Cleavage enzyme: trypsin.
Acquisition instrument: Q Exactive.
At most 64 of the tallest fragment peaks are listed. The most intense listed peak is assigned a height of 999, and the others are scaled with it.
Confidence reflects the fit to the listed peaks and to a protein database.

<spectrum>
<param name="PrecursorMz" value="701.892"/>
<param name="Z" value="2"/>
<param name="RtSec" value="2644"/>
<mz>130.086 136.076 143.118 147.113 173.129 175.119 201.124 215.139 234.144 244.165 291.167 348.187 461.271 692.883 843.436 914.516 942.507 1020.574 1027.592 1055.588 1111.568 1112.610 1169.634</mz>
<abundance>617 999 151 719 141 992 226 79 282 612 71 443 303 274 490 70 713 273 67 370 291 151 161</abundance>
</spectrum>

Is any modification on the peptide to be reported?
Negative.

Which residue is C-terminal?
Lysine, symbol K.

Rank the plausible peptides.
PERPYTVVLGGSK - high, 99%

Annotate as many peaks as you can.
imm Y at 136.076, y1 at 147.113, b8 at 942.507, y1-NH3 at 130.086, b7 at 843.436, y4 at 348.187, b9 at 1055.588, y5 at 461.271, y2 at 234.144, precursor-H2O++ at 692.883, y10 at 1020.574, int(TV) at 201.124, b11 at 1169.634, b10 at 1112.610, int(TV-CO) at 173.129, y3 at 291.167, a8 at 914.516, a9 at 1027.592

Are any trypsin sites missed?
Missed cleavages: none.